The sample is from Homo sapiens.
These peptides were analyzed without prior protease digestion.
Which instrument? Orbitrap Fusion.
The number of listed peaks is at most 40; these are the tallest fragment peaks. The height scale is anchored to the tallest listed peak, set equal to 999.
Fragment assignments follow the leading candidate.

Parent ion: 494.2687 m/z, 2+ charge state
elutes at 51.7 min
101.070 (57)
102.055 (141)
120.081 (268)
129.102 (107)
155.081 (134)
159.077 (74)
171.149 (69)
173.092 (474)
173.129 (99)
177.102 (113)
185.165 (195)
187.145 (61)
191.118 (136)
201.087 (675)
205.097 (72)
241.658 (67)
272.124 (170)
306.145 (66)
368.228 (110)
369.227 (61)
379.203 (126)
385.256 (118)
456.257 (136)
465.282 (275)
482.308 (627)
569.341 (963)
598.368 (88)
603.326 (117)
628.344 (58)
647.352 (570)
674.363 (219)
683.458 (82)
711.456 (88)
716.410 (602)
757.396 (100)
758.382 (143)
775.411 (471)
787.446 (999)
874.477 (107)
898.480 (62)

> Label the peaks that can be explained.
385.26,y3
482.31,y4
241.66,y4^2+
569.34,y5
716.41,y6
787.45,y7
201.09,b2
272.12,b3
368.23,y3-NH3
465.28,y4-NH3
898.48,y8-H2O
173.09,a2
306.15,int AFS
102.06,imm E
120.08,imm F

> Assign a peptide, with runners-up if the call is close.
AEAFSPPRL
Estimated confidence: very strong, 99%

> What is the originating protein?
GPI alpha-1,6-mannosyltransferase 2 (PIGV, Q9NUD9), residues 38 to 46.

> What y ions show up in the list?
y3, y4, y5, y6 and y7.

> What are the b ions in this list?
b2 and b3.

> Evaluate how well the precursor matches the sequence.
The calculated m/z is 494.2665, so the error is +4.4 ppm.